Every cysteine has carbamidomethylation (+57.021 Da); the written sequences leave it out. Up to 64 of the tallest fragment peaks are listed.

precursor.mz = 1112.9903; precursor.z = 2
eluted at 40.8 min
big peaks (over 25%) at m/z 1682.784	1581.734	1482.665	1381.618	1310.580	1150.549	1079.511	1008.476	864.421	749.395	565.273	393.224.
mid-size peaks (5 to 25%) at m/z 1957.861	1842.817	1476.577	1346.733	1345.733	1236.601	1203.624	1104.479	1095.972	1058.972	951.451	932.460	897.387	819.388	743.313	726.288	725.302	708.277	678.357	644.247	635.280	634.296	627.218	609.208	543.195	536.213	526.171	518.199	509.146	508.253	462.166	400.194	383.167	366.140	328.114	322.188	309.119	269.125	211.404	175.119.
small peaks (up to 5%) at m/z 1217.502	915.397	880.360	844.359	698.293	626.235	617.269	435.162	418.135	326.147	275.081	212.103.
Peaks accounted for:
175.119,y1
322.188,y2
393.224,y3
508.253,y4
565.273,y5
678.357,y6
749.395,y7
864.421,y8
951.451,y9
1008.476,y10
1079.511,y11
1150.549,y12
1310.580,y13
1381.618,y14
1482.665,y15
1581.734,y16
1682.784,y17
1842.817,y18
269.125,b3
383.167,b4
543.195,b5
644.247,b6
743.313,b7
844.359,b8
915.397,b9
1217.502,b12
1476.577,b15
366.140,b4-NH3
526.171,b5-NH3
626.235,b6-H2O
627.218,b6-NH3
725.302,b7-H2O
726.288,b7-NH3
897.387,b9-H2O
1104.479,prec-NH3++
212.103,int(PN)
275.081,int(NC)
326.147,int(PNN)
Sequence: GPNNCTVTACAAGSN[Deamidated]AIGDAFR [0.99]
Formula: C89H141N29O34S2; Precursor error: +1.0 ppm; Backbone bonds with an ion: 19 of 21; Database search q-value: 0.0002; Source protein: 3-oxoacyl-[acyl-carrier-protein] synthase 2 (fabF, P73283); Protein's organism: Synechocystis sp.; Observed mass: 2223.966 Da; Order not fixed by the main ion series: G1-N3

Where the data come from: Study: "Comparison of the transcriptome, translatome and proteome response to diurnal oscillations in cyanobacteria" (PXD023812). Source species: Synechocystis sp. PCC 6803 substr. GT-I. Conditions of this sample: strain: PCC 6803 substrain GT-I; material: cells; medium: BG-11; setting: turbidostat photobioreactor, artificial day-night light regime, 7% CO2. The protease here was trypsin. The instrument was Q Exactive HF, and the fragmentation method was HCD.